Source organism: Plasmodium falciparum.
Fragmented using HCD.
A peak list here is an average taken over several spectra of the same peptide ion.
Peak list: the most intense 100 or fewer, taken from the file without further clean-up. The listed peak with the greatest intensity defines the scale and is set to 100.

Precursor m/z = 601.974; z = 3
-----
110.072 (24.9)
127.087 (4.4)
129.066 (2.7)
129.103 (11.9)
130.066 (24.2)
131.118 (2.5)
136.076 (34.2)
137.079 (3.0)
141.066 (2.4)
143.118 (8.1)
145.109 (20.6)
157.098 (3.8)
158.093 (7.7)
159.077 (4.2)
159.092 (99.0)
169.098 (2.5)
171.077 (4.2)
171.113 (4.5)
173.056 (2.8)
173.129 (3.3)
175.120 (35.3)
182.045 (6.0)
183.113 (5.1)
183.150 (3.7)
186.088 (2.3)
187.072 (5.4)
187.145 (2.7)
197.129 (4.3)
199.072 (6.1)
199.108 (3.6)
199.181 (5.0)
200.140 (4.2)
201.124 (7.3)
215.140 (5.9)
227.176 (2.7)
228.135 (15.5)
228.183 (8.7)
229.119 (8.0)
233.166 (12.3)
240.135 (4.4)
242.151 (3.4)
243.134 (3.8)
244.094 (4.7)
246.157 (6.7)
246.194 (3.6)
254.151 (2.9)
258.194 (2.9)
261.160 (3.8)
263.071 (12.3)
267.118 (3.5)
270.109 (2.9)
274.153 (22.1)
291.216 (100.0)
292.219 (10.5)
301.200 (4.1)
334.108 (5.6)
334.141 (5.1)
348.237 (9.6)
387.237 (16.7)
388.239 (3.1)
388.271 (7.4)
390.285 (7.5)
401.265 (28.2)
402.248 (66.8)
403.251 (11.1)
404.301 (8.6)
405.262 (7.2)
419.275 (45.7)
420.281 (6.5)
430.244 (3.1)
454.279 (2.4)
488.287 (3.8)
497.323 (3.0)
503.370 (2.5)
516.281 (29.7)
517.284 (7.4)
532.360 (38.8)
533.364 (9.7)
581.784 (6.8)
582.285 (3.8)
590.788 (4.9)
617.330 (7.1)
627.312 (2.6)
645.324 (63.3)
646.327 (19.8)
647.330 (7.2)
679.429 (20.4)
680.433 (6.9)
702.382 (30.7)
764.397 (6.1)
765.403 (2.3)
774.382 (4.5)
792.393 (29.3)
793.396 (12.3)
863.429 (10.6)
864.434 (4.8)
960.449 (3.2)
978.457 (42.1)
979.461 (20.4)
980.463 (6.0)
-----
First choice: (+144.10)-EIEEFADM(+15.99)FIQK(+144.10)
Estimated confidence: high
Molecular formula: C76[13C]6H126N16[15N]2O25S
Calculated monoisotopic mass: 1802.9004 Da
Bond coverage: 11 of 11
Residues the ladder does not order: none
Marked peaks:
291.216 → y1
402.248 → y2-NH3
645.324 → b4
419.275 → y2
978.457 → b7
532.360 → y3
516.281 → b3
792.393 → b5
401.265 → y2-H2O
274.153 → b1
145.109 → tag ion
679.429 → y4
979.461 → b7 13C
646.327 → b4 13C
387.237 → b2
793.396 → b5 13C
263.071 → int. DM(+15.99)
233.166 → int. FI-CO
403.251 → y2-NH3 13C
863.429 → b6
292.219 → y1 13C
533.364 → y3 13C
517.284 → b3 13C
647.330 → b4 13C2
617.330 → a4
680.433 → y4 13C
246.157 → a1
420.281 → y2 13C
764.397 → a5
980.463 → b7 13C2
215.140 → int. IE-CO
334.108 → int. ADM(+15.99)
187.072 → int. AD
334.141 → int. FAD
864.434 → b6 13C
774.382 → b5-H2O
159.077 → int. AD-CO
243.134 → int. IE
488.287 → a3
261.160 → int. FI
242.151 → int. IQ
960.449 → b7-H2O
388.239 → b2 13C
627.312 → b4-H2O
765.403 → a5 13C